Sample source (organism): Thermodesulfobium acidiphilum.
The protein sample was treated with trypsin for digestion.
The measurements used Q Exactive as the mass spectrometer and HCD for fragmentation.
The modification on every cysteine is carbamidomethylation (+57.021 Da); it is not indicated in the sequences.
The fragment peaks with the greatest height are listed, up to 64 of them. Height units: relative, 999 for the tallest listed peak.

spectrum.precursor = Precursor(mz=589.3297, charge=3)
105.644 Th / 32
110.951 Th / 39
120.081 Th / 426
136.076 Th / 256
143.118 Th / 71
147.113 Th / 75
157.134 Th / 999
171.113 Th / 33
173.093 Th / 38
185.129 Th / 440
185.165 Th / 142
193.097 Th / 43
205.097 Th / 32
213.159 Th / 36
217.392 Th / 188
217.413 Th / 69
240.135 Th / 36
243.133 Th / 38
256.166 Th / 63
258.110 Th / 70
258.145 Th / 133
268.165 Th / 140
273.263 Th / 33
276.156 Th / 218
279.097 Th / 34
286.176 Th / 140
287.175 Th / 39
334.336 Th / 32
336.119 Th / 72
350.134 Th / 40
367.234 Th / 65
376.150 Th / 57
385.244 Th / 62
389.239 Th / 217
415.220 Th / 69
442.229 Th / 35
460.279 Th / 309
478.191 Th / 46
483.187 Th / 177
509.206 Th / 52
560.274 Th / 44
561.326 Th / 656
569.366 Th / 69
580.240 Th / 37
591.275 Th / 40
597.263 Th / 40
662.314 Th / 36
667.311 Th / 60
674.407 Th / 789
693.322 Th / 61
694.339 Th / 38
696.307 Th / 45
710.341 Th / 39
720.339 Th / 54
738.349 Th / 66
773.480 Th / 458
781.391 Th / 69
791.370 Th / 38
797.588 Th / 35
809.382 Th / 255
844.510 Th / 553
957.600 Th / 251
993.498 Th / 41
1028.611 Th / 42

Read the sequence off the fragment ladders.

A precursor at m/z 589.3297 with charge 3+ means a neutral mass of 1764.967 Da.

y fragments, read from the C-terminus, starting with one water and one proton (19.018):
y1 147.113: +128.095 = K
y2 276.156: +129.043 = E
y3 389.239: +113.083 = L/I
y4 460.279: +71.040 = A
y5 561.326: +101.047 = T
y6 674.407: +113.081 = L/I
y7 773.480: +99.073 = V
y8 844.510: +71.030 = A
y9 957.600: +113.090 = L/I
Whole peptide (MH+) minus the last y ion: 808.37 = an unassigned stretch

b ladder, starting at 1.007 for a proton, read from the N-terminus:
b2 185.129: +184.122 = possibly A + L/I
b(n) 667.311: +482.182 = an unassigned stretch
b(n) 738.349: +71.038 = A
b(n) 809.382: +71.033 = A
b(n) 993.498: +184.116 = possibly A + L/I

These steps get as far as [184.122][482.182]AALAVLTALEK, leaving the gaps open. Mass does not tell L from I, so L stands for either.

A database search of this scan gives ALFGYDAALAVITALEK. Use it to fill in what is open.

184.122 = AL (calculated 184.121)
482.182 = FGYD (calculated 482.180)
Total: 1764.966 Da calculated, 1764.967 Da from the precursor.

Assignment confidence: high, 99%
Assigned peaks: 120.081 imm(F), 136.076 imm(Y), 143.118 internal AV-CO, 147.113 y1, 157.134 a2, 171.113 internal AV, 173.093 internal TA, 185.129 b2, 185.165 internal VI-CO, 205.097 internal FG, 213.159 internal VI, 243.133 internal LE, 256.166 internal AAL, 258.110 internal DAA, 258.145 y2-H2O, 268.165 internal ITA-H2O, 276.156 y2, 279.097 internal YD, 286.176 internal ITA, 336.119 internal GYD, 350.134 internal YDA, 385.244 internal AVIT, 389.239 y3, 415.220 internal TALE, 460.279 y4, 483.187 internal FGYD, 561.326 y5, 667.311 b6, 674.407 y6, 720.339 b7-H2O, 738.349 b7, 773.480 y7, 781.391 a8, 791.370 b8-H2O, 809.382 b8, 844.510 y8, 957.600 y9, 993.498 b10